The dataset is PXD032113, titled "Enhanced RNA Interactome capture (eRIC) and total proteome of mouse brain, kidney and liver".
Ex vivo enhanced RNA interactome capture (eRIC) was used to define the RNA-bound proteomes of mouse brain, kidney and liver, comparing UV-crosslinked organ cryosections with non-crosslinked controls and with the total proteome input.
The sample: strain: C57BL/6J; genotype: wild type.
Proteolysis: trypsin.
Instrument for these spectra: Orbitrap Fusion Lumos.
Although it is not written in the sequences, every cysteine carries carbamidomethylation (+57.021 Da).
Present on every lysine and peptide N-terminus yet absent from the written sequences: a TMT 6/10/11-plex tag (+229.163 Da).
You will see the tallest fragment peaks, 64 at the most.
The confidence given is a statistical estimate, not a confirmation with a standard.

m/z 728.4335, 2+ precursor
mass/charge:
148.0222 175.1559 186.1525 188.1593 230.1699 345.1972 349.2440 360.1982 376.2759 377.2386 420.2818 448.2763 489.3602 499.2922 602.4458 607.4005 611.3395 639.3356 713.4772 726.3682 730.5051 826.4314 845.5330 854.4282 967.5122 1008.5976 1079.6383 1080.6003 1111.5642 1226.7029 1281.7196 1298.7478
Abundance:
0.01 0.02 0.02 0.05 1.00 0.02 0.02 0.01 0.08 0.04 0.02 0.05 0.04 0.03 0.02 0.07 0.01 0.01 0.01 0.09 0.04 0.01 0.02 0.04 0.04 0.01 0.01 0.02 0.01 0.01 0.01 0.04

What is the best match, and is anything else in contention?
FAYN[+0.9840]QLIK
ID confidence: almost certain, 99%

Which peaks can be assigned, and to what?
230.1699 (tag ion) | 349.2440 (a1) | 376.2759 (y1) | 377.2386 (b1) | 420.2818 (a2) | 448.2763 (b2) | 489.3602 (y2) | 602.4458 (y3) | 611.3395 (b3) | 713.4772 (y4-NH3) | 726.3682 (b4) | 730.5051 (y4) | 826.4314 (a5) | 845.5330 (y5) | 854.4282 (b5) | 967.5122 (b6) | 1008.5976 (y6) | 1079.6383 (y7) | 1080.6003 (b7)

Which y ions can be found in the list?
y1, y2, y3, y4, y5, y6 and y7.

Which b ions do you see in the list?
b1, b2, b3, b4, b5, b6 and b7.